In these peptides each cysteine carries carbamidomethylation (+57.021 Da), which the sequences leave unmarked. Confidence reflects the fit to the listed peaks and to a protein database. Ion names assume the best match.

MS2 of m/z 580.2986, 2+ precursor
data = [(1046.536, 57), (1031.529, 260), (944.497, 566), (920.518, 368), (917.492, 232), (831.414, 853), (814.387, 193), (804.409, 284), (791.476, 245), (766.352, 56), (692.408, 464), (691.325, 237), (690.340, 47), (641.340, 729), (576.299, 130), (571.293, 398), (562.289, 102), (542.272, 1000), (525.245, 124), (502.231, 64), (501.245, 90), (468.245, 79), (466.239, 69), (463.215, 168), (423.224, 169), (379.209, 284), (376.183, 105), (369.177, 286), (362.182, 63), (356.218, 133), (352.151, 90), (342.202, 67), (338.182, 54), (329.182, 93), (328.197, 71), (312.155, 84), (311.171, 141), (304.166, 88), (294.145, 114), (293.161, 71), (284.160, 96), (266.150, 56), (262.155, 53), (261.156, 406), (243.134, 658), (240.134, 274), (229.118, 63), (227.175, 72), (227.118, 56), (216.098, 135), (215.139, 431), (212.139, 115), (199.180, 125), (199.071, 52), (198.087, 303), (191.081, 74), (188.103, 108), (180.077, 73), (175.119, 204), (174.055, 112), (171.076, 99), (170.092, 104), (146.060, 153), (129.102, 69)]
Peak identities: 175.12 (y1 +R) | 379.21 (y3 +GF) | 542.27 (y4 +Y) | 641.34 (y5 +V) | 831.41 (y6 +W[Trp->Kynurenin]) | 944.50 (y7 +I) | 1031.53 (y8 +S) | 216.10 (b2 +QS) | 329.18 (b3 +I) | 362.18 (y3-NH3) | 525.25 (y4-NH3) | 814.39 (y6-NH3) | 198.09 (b2-H2O) | 199.07 (b2-NH3) | 311.17 (b3-H2O) | 312.16 (b3-NH3) | 501.25 (b4-H2O) | 502.23 (b4-NH3) | 188.10 (a2) | 571.29 (precursor-H2O++) | 304.17 (internal IW[Trp->Kynurenin])
Interpretation: QSIW[Trp->Kynurenin]VYGFR - 90%
Modified residues: oxidation to kynurenine on W4
Calculated monoisotopic mass: 1158.5822 Da
Share of listed intensity explained: 46%
Bond coverage: 7 of 8
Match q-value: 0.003
From protein: Carbohydrate binding module family 6 protein (Fjoh_3324, A5FEN6)
Residues: 208-216
Species: Flavobacterium johnsoniae
Neutral mass: 1158.583 Da

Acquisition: The sample comes from Flavobacterium johnsoniae UW101. Sample conditions: strain: UW101; extract: SDS-PAGE gel bands, trypsin digest. The proteins underwent trypsin digestion. Instrument = Orbitrap Fusion Lumos.